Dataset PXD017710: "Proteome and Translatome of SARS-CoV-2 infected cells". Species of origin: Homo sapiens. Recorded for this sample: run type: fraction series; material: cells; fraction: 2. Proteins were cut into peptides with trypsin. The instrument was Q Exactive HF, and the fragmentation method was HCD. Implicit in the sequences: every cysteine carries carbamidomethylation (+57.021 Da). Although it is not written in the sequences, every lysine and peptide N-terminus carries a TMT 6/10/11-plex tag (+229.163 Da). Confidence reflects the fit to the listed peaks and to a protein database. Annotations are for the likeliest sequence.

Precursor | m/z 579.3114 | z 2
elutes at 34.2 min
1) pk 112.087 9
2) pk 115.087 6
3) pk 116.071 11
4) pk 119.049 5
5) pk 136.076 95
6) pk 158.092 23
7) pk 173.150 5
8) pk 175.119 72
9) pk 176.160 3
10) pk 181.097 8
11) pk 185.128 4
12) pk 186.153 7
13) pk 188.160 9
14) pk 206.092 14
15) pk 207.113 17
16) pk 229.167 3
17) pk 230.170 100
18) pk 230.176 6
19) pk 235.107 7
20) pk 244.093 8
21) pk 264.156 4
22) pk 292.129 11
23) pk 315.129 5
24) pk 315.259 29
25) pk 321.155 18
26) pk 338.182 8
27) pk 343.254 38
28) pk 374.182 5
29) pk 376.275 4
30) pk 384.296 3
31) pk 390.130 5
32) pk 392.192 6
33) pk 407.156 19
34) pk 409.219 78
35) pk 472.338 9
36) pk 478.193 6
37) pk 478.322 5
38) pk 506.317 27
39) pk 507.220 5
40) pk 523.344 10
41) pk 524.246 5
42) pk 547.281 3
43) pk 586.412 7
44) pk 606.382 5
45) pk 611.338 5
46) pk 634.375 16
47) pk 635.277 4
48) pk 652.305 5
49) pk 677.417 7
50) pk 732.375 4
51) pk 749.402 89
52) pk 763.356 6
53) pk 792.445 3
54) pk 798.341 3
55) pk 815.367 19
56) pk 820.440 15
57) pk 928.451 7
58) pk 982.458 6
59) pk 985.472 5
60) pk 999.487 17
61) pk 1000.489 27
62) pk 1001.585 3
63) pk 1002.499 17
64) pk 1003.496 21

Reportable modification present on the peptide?
No reportable modification.

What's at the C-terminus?
R, that is, arginine.

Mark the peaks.
ion	m/z
immonium R-17	112.087
immonium Y	136.076
y1-17	158.092
y1	175.119
internal AY-28	207.113
cleaved tag	230.170
internal AY	235.107
internal QD	244.093
internal YQ	292.129
internal QDA	315.129
a1	315.259
y2-17	321.155
y2	338.182
b1	343.254
y3-17	392.192
internal YQD	407.156
y3	409.219
internal YQDA	478.193
a2	478.322
b2	506.317
y4-17	507.220
y4	524.246
a3	606.382
b3	634.375
y5-17	635.277
y5	652.305
b4-17	732.375
b4	749.402
a5	792.445
y6-17	798.341
y6	815.367
b5	820.440

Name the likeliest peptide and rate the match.
IYQDAYR, secure

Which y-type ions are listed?
y1, y2, y3, y4, y5 and y6.

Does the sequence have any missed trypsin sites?
Missed sites: 0.

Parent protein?
Transcription factor A, mitochondrial (TFAM, Q00059), residues 98 to 104.